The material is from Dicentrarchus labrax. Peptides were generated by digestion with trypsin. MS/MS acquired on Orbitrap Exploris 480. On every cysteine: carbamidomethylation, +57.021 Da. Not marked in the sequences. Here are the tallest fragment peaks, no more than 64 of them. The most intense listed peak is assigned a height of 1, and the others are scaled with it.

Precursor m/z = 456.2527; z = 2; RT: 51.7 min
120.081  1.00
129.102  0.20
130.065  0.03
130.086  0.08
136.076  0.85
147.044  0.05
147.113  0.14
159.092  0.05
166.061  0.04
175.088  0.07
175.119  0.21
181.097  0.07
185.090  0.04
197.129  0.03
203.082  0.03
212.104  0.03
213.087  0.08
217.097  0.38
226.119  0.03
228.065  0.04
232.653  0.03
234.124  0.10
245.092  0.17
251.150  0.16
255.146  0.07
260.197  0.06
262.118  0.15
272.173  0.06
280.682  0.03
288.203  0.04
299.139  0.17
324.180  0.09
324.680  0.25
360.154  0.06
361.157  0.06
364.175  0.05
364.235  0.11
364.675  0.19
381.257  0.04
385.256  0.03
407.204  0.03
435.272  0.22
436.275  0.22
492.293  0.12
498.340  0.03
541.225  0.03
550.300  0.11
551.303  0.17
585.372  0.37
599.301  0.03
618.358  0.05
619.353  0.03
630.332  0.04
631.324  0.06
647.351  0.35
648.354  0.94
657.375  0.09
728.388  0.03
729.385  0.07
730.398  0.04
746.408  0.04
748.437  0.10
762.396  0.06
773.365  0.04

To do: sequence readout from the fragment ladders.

The uncharged mass of the precursor at m/z 456.2527 (2+) is 910.491 Da.

y fragments, read from the C-terminus, starting with one water and one proton (19.018):
y1 175.119: +156.101 = R
y2 272.173: +97.054 = P
y3 385.256: +113.083 = L/I
y4 498.340: +113.084 = L/I
y5 585.372: +87.032 = S
y6 748.437: +163.065 = Y
The whole peptide (MH+) lies 163.06 above the last y ion, matching Y

Calculated mass 910.491 Da; matched peptide YYSLIPR. The ladders do not distinguish L from I.

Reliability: 0.99
Peak annotations:
ion	m/z
y1	175.119
y2	272.173
y3	385.256
y4	498.340
y5	585.372
y6	748.437
y2-NH3	255.146
a2	299.139
Imm-Y	136.076